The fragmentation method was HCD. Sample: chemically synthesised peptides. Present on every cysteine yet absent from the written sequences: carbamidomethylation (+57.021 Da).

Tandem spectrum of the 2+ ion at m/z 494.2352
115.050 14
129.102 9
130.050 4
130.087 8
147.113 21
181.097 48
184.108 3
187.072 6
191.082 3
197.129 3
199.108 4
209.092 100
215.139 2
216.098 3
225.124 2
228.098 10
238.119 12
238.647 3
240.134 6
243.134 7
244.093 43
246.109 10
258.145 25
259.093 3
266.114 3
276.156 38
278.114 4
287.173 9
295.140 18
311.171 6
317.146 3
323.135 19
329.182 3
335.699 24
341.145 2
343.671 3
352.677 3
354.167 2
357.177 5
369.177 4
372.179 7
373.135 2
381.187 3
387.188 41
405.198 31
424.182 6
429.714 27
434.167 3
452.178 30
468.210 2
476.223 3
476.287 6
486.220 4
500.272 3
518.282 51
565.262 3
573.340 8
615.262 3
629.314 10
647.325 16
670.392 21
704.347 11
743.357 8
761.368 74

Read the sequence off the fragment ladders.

Taking the precursor at m/z 494.2352 with its charge of 2+, we get a neutral mass of 986.456 Da.

Series: y; read from: C-terminus; start: water plus a proton (19.018):
y1 147.113: +128.095 = K
y2 276.156: +129.043 = E
y3 405.198: +129.042 = E
y4 518.282: +113.084 = L/I
y5 647.325: +129.043 = E
y6 704.347: +57.022 = G
y7 761.368: +57.021 = G
Whole peptide (MH+) minus the last y ion: 226.10 = perhaps E + P (order unknown)

These singly charged ions give only part of the sequence: (226.10 Da)GGELEEK. Leu and Ile weigh the same, so both are written L.

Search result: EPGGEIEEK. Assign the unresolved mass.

EP accounts for the 226.10 gap (calc. 226.095).
Whole peptide: calculated 986.456 Da, measured 986.456.

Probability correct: 0.99
Annotated peaks: 115.050 [internal-GG]; 129.102 [y1-H2O]; 130.087 [y1-NH3]; 147.113 [y1]; 187.072 [internal-GE]; 199.108 [a2]; 209.092 [b2-H2O]; 215.139 [internal-EI-CO]; 225.124 [internal-EI-H2O]; 243.134 [internal-EI]; 244.093 [internal-GGE]; 258.145 [y2-H2O]; 259.093 [internal-EE]; 266.114 [b3-H2O]; 276.156 [y2]; 323.135 [b4-H2O]; 341.145 [b4]; 343.671 [y6-H2O²⁺]; 352.677 [y6²⁺]; 357.177 [internal-GGEI]; 372.179 [y7-H2O²⁺]; 381.187 [y7²⁺]; 387.188 [y3-H2O]; 405.198 [y3]; 429.714 [y8²⁺]; 452.178 [b5-H2O]; 500.272 [y4-H2O]; 518.282 [y4]; 565.262 [b6-H2O]; 629.314 [y5-H2O]; 647.325 [y5]; 704.347 [y6]; 743.357 [y7-H2O]; 761.368 [y7]